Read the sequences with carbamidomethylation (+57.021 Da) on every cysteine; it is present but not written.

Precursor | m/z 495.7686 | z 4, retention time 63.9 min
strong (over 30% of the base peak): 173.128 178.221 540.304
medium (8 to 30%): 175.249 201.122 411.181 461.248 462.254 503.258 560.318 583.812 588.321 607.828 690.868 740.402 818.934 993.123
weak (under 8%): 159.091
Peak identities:
* 740.402 = y(6)
* 540.304 = y(8)++ +PK[GG]
* 583.812 = y(9)++ +S
* 690.868 = y(11)++ +DV
* 201.122 = b(2) +SL
* 173.128 = a(2)
Best candidate: SLQSALDVSPK[GG]HVLSER 90%
Mods: a diglycine remnant of ubiquitin on K11
Molecular formula: C84H142N26O29
Monoisotopic mass: 1979.0436 Da
Share of listed intensity explained: 36%
Cleavages seen: 5 of 16
Precursor neutral mass: 1979.045 Da
Order not fixed by the main ion series: S1-L2, Q3-L6, D7-V8, P10-K11, H12-R17

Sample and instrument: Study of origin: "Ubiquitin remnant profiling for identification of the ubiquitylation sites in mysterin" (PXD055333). Sample from Homo sapiens. Sample details: strain: HEK293T; material: cells; genotype: mysterin RZ finger mutant (H4509A) overexpression; extract: K-ε-GG ubiquitin remnant peptide enrichment. The enzyme used for digestion was trypsin. Which instrument and fragmentation? Orbitrap Fusion Lumos and HCD.